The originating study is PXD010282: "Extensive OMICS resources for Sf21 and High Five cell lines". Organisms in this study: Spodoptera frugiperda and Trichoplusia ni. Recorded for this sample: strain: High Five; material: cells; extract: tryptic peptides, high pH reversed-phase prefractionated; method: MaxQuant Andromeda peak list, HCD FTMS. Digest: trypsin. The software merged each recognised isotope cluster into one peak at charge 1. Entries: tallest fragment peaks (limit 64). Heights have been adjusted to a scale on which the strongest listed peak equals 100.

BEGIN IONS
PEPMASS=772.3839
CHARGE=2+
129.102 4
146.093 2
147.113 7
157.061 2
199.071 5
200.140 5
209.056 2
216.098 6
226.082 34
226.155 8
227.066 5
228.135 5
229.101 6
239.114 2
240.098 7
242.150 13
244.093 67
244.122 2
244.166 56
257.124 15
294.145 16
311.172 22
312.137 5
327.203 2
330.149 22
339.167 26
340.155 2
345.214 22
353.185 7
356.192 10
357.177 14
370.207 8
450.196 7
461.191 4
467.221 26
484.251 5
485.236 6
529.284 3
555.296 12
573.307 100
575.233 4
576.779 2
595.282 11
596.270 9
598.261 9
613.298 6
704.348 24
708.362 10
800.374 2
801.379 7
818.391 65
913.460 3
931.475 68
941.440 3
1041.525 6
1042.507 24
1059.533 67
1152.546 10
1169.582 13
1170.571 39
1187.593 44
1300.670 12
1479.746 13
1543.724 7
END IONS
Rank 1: ENIQQINMPMTPK [secure, 99%]
Modifications: none | Chemical formula: C65H110N18O21S2 | Theoretical neutral mass: 1542.7534 Da | Error: -0.1 ppm | Explained intensity: 87% | Bonds covered: 10 of 12 | Neutral mass: 1542.753 Da | Stretches of unproven order: E1-N2, P9-M10
Ion assignments:
573.31,y5
931.48,y8
1059.53,y9
244.09,b2
818.39,y7
244.17,y2
1187.59,y10
1170.57,y10-NH3
226.08,b2-H2O
339.17,b3-H2O
467.22,b4-H2O
704.35,y6
1042.51,y9-NH3
330.15,internal PMT
345.21,y3
257.12,internal QQ
357.18,b3
242.15,internal IQ
1169.58,y10-H2O
555.30,y5-H2O
1300.67,y11
595.28,b5-H2O
356.19,internal NIQ
708.36,b6-H2O
596.27,b5-NH3
226.16,y2-H2O
370.21,internal IQQ
147.11,y1
1041.53,y9-H2O
216.10,a2
485.24,b4
613.30,b5
229.10,internal MP
228.14,internal NI
484.25,internal NIQQ
227.07,b2-NH3
200.14,internal NI-CO
312.14,internal PMT-H2O
461.19,internal MPMT
129.10,y1-H2O
913.46,y8-H2O
327.20,y3-H2O
800.37,y7-H2O